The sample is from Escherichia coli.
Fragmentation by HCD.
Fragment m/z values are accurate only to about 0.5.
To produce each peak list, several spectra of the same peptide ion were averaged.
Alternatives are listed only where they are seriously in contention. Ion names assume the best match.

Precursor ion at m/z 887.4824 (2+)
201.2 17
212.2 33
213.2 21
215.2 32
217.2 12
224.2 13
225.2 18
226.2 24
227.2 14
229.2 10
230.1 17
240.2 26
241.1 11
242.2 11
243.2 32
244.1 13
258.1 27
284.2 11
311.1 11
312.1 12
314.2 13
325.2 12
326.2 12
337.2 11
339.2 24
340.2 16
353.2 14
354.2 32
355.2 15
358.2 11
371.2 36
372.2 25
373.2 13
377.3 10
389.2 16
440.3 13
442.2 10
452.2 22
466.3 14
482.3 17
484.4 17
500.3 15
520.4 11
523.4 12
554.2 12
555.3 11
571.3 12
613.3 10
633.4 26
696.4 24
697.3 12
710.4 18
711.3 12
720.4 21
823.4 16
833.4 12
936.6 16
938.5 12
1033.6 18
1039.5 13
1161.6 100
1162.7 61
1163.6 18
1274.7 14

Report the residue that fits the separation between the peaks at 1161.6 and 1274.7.
For a gap of 113.1, the match is leucine or isoleucine (L/I), with residue mass 113.1.

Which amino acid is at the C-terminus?
K, lysine.

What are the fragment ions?
y4 (466.3); y7 (823.4); y8 (936.6); y10 (1161.6); y11 (1274.7); b2 (243.2); b3 (372.2); b4 (500.3); b5 (613.3); y2-NH3 (201.2); b2-H2O (225.2); b3-H2O (354.2); b4-H2O (482.3); a2 (215.2); y6 or b6 (710.4); y10 iso1 (1162.7)

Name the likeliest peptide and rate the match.
ELEQLPQLLEDL(+6)EAK, probability 99%

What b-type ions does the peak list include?
b2, b3, b4 and b5.

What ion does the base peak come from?
The signal at m/z 1161.6 corresponds to y10, namely the last 10 residues (PQLLEDLEAK), charge 1+.

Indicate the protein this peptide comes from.
ATP-binding protein Uup (uup, P43672), residues 569 to 583.